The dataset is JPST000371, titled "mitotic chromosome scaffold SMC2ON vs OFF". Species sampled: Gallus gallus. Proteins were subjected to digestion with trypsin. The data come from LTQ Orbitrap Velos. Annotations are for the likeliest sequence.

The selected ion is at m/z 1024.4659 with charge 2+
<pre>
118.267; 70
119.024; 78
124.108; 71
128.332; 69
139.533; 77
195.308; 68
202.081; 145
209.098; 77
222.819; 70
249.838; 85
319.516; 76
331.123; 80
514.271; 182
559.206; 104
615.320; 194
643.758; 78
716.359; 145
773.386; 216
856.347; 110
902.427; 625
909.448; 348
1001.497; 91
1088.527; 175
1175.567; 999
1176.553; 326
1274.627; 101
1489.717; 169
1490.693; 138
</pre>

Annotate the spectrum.
514.271 (y(5)+) | 615.320 (y(6)+ +T) | 716.359 (y(7)+ +T) | 773.386 (y(8)+ +G) | 902.427 (y(9)+ +E) | 1001.497 (y(10)+ +V) | 1088.527 (y(11)+ +S) | 1175.567 (y(12)+ +S) | 1274.627 (y(13)+ +V) | 1489.717 (y(15)+ +TN) | 202.081 (b(2)+ +SN) | 331.123 (b(3)+ +E) | 559.206 (b(5)+ +NN) | 856.347 (b(8)-NH3+)

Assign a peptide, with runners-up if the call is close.
SNENNTNVSSVEGTTGNTSK(+8.01)
Estimated probability: 99%
Lower-ranked matches: none